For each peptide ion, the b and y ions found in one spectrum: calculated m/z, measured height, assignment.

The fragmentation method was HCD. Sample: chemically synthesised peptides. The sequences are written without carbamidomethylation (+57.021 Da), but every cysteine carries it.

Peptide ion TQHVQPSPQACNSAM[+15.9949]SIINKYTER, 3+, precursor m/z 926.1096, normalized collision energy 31
175.119	15	y1
230.114	10	b2
367.172	100	b3
405.209	18	y3
466.241	50	b4
568.273	30	y4
594.299	67	b5
635.827	11	y10(2+)
671.345	8	y11(2+)
696.367	13	y5
778.384	17	b7
810.410	43	y6
923.495	48	y7
999.972	35	y17(2+)
1003.496	17	b9
1036.579	17	y8
1074.533	14	b10
1092.015	49	y19(2+)
1123.611	37	y9
1205.578	7	y21(2+)
1270.646	11	y10
1341.683	12	y11
1428.715	11	y12

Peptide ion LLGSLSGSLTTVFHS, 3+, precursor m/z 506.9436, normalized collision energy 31
227.175	70	b2
243.109	100	y2
284.197	9	b3
346.174	9	y6(2+)
371.229	11	b4
390.177	77	y3
489.246	64	y4
590.293	83	y5
628.366	19	b7
691.341	89	y6
715.398	34	b8
804.425	12	y7
1035.510	11	y10

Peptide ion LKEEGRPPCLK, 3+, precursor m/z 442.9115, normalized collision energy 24
147.113	4	y1
242.186	9	b2
260.197	1	y2
307.670	1	y5(2+)
357.201	3	b6(2+)
371.229	2	b3
385.721	1	y6(2+)
405.727	1	b7(2+)
414.231	13	y7(2+)
420.228	1	y3
454.253	1	b8(2+)
478.753	11	y8(2+)
500.271	1	b4
517.280	1	y4
534.269	19	b9(2+)
543.274	100	y9(2+)
590.811	3	b10(2+)
607.322	32	y10(2+)
614.333	4	y5
713.394	1	b6
770.434	1	y6
827.456	1	y7
956.498	1	y8
1067.530	1	b9
1085.541	1	y9

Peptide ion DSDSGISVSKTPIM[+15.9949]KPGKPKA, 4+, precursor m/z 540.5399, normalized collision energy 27
203.066	31	b2
318.093	9	b3
405.125	5	b4
528.976	23	y15(3+)
541.823	13	y10(2+)
566.671	7	y16(3+)
585.678	40	y17(3+)
592.347	8	y11(2+)
597.372	14	y6
614.689	61	y18(3+)
653.031	100	y19(3+)
682.042	9	y20(3+)
699.911	15	y13(2+)
749.445	9	y14(2+)
792.961	30	y15(2+)

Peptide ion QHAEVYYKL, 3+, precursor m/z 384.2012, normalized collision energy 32
132.102	13	y1
212.134	2	y3(2+)
233.606	4	b4(2+)
260.197	100	y2
266.125	35	b2
293.665	6	y4(2+)
337.162	36	b3
423.260	46	y3
466.204	44	b4
565.273	17	b5
586.324	20	y4

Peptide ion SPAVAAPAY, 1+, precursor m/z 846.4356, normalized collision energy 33
182.081	3	y1
185.092	19	b2
253.118	12	y2
256.129	99	b3
350.171	100	y3
355.198	55	b4
421.208	28	y4
426.235	95	b5
492.245	1	y5
497.272	48	b6
591.314	1	y6
594.325	3	b7
665.362	2	b8

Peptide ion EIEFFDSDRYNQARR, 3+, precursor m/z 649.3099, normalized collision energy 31
175.119	85	y1
201.632	1	y3(2+)
243.134	55	b2
265.662	2	y4(2+)
322.683	2	y5(2+)
331.220	2	y2
372.177	30	b3
402.257	3	y3
404.215	7	y6(2+)
482.265	65	y7(2+)
519.245	4	b4
530.316	3	y4
539.779	3	y8(2+)
583.295	63	y9(2+)
640.808	43	y10(2+)
666.313	1	b5
714.342	55	y11(2+)
781.340	1	b6
787.877	66	y12(2+)
807.422	2	y6
852.398	100	y13(2+)
886.405	6	b14(2+)
908.940	5	y14(2+)